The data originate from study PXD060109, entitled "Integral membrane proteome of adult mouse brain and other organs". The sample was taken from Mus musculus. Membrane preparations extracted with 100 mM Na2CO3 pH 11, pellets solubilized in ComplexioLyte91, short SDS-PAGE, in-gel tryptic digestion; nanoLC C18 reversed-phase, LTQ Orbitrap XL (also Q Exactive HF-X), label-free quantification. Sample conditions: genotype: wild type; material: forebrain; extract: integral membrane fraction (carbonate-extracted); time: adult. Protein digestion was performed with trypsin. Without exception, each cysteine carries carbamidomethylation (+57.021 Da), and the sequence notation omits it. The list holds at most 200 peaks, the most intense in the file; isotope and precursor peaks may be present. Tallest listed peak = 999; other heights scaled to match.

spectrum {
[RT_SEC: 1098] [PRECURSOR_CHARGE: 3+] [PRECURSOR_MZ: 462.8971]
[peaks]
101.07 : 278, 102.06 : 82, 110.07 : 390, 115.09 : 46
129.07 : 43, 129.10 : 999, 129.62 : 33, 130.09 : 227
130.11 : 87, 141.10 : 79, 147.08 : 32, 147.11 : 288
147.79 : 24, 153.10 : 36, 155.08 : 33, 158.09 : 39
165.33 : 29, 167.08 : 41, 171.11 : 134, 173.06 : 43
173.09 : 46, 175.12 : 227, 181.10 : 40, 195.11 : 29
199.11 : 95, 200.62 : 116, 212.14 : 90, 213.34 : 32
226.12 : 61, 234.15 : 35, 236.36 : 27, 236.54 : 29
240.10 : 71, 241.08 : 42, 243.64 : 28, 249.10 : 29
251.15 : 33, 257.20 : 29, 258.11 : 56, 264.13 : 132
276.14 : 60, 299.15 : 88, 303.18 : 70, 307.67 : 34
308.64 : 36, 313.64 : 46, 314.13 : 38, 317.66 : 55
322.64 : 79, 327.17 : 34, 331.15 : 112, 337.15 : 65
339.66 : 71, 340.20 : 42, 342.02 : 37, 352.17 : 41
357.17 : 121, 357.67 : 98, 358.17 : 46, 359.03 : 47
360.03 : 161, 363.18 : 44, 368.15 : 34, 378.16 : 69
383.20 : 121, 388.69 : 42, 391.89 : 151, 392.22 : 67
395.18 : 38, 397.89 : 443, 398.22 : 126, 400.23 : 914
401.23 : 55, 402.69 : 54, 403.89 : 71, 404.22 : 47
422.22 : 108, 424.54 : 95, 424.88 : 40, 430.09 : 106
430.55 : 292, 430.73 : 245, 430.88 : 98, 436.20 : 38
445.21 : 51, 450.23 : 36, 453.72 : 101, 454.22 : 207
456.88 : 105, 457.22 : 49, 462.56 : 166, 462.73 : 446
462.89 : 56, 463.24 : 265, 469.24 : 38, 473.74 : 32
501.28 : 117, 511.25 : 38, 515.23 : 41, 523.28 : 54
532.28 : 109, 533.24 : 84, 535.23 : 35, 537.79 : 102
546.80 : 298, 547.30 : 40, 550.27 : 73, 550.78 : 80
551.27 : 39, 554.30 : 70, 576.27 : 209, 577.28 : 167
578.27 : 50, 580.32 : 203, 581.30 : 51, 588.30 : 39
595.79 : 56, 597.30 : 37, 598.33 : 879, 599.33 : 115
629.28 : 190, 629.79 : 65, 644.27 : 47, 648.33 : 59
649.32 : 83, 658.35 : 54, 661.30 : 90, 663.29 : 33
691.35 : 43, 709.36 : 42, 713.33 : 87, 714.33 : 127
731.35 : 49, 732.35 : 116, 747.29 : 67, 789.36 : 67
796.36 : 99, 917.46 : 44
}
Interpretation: M(+15.99)KQEQQPTPGAR, probability 0.98
Modified residues: oxidation on M1
Theoretical neutral mass: 1385.6721 Da
Precursor error: -1.9 ppm
Source protein: Inactive dipeptidyl peptidase 10 (Dpp10, Q6NXK7)
Protein's organism: Mus musculus
Stretches of unproven order: M1-K2, Q3-E4, G10-A11
Peak annotations:
101.07 → immonium Q
102.06 → immonium E
158.09 → y_1-NH3
175.12 → y_1
200.62 → y_4^2
212.14 → b_2-CH4SO
226.12 → PGA internal
251.15 → y_5^2
276.14 → b_2
303.18 → y_3
322.64 → b_5-NH3^2
327.17 → QPT internal
331.15 → b_5^2
340.20 → b_3-CH4SO
383.20 → y_4-NH3
395.18 → b_6^2
400.23 → y_4
401.23 → y_4+i
501.28 → y_5
515.23 → b_4-H2O
533.24 → b_4
580.32 → y_6-H2O
581.30 → y_6-NH3
598.33 → y_6
599.33 → y_6+i
644.27 → b_5-NH3
661.30 → b_5
709.36 → y_7-NH3
789.36 → b_6